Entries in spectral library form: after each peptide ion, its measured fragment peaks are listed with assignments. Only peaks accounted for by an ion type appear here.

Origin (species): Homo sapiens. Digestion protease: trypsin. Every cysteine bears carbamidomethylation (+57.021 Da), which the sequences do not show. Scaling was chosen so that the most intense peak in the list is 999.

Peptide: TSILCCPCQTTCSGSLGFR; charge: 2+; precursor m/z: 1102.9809
(133.043 36) <immonium C(cam)>
(171.076 11) <b2-H2O>
(175.119 32) <y1>
(189.087 31) <b2>
(258.091 18) <CP internal>
(274.121 46) <LC internal>
(284.161 175) <b3-H2O>
(302.171 105) <b3>
(321.069 34) <CC internal>
(322.187 11) <y2>
(379.208 66) <y3>
(386.148 23) <PCQ internal>
(387.262 14) <a4>
(397.244 16) <b4-H2O>
(415.256 50) <b4>
(418.123 12) <CCP internal>
(492.293 23) <y4>
(557.276 20) <b5-H2O>
(575.289 18) <b5>
(579.327 20) <y5>
(636.347 45) <y6>
(717.305 13) <b6-H2O>
(723.377 55) <y7>
(807.337 11) <y14-NH3^2>
(883.408 77) <y8>
(984.457 111) <y9>
(1067.501 12) <y10-H2O>
(1085.505 168) <y10>
(1196.544 18) <y11-NH3>
(1213.565 87) <y11>
(1373.593 71) <y12>
(1453.620 20) <y13-NH3>
(1470.646 999) <y13>
(1612.656 37) <y14-H2O>
(1630.679 345) <y14>
(1773.676 28) <y15-NH3>
(1790.710 224) <y15>
(1903.786 67) <y16>
Estimated confidence: 99%

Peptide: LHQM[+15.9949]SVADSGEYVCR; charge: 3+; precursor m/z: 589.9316
(136.076 497) <immonium Y>
(175.119 375) <y1>
(251.150 310) <b2>
(318.125 140) <y2-NH3>
(335.152 249) <y2>
(379.211 87) <b3>
(417.195 84) <y3-NH3>
(434.220 433) <y3>
(526.247 146) <b4>
(595.272 114) <b5-H2O>
(597.283 999) <y4>
(613.281 246) <b5>
(712.351 236) <b6>
(726.331 219) <y5>
(783.345 507) <y6>
(870.374 342) <y7>
(967.420 172) <b9-H2O>
(985.420 280) <y8>
(1056.462 260) <y9>
Estimated confidence: 99%

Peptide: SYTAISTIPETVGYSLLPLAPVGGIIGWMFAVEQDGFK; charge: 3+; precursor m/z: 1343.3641
(136.076 37) <immonium Y>
(183.150 74) <IP-CO internal>
(211.144 99) <IP internal>
(282.183 136) <PLA internal>
(311.172 64) <PVGG internal>
(328.149 37) <PET internal>
(334.141 51) <b3-H2O>
(351.204 68) <y3>
(352.148 34) <b3>
(405.178 158) <b4-H2O>
(423.189 130) <b4>
(424.257 84) <PVGGI internal>
(427.222 26) <PETV internal>
(466.231 169) <y4>
(518.260 145) <b5-H2O>
(536.271 174) <b5>
(537.343 70) <PVGGII internal>
(577.267 50) <y5-NH3>
(594.284 77) <y5>
(605.297 34) <b6-H2O>
(623.309 37) <b6>
(647.308 65) <PETVGY internal>
(706.331 204) <b7-H2O>
(723.331 229) <y6>
(724.349 73) <b7>
(819.421 269) <b8-H2O>
(822.391 108) <y7>
(837.444 55) <b8>
(893.431 175) <y8>
(916.483 28) <b9-H2O>
(1011.516 36) <y19^2>
(1040.506 244) <y9>
(1171.545 249) <y10>
(1245.618 36) <b12-H2O>
(1357.646 144) <y11>
(1414.657 310) <y12>
(1527.748 176) <y13>
(1640.844 34) <y14>
(1697.853 59) <y15>
(1754.853 87) <y16>
(1933.949 33) <y18-NH3>
(1950.978 999) <y18>
(2232.152 582) <y21>
Estimated confidence: 99%

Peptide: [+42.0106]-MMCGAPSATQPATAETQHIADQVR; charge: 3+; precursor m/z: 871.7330
(133.043 46) <immonium C(cam)>
(157.097 12) <PS-CO internal>
(167.082 14) <PS-H2O internal>
(174.059 11) <b1>
(175.119 32) <y1>
(185.092 23) <PS internal>
(212.104 11) <TQ-H2O internal>
(218.059 37) <CG internal>
(230.114 16) <TQ internal>
(238.118 35) <APS-H2O internal>
(256.129 36) <APS internal>
(289.097 86) <CGA internal>
(292.079 31) <MC internal>
(305.099 101) <b2>
(349.099 94) <MCG internal>
(357.177 40) <PSAT internal>
(402.246 67) <y3>
(420.137 37) <MCGA internal>
(465.131 22) <b3>
(485.236 98) <PSATQ internal>
(517.271 21) <y4>
(522.150 105) <b4>
(588.310 77) <y5>
(593.190 11) <b5>
(701.394 46) <y6>
(823.917 25) <y15-H2O^2>
(832.924 11) <y15^2>
(838.450 51) <y7>
(874.451 14) <y16-H2O^2>
(918.966 29) <y17^2>
(949.481 12) <y8-NH3>
(966.507 35) <y8>
(1067.558 63) <y9>
(1196.600 71) <y10>
(1267.648 94) <y11>
(1368.689 67) <y12>
(1439.727 42) <y13>
(1518.760 85) <y14-H2O>
(1536.777 999) <y14>
(1646.816 19) <y15-H2O>
(1647.810 84) <y15-NH3>
(1664.849 13) <y15>
(1765.882 53) <y16>
(1923.946 46) <y18>
(2003.007 63) <y19-H2O>
(2021.005 601) <y19>
(2149.076 35) <y21>
Estimated confidence: 99%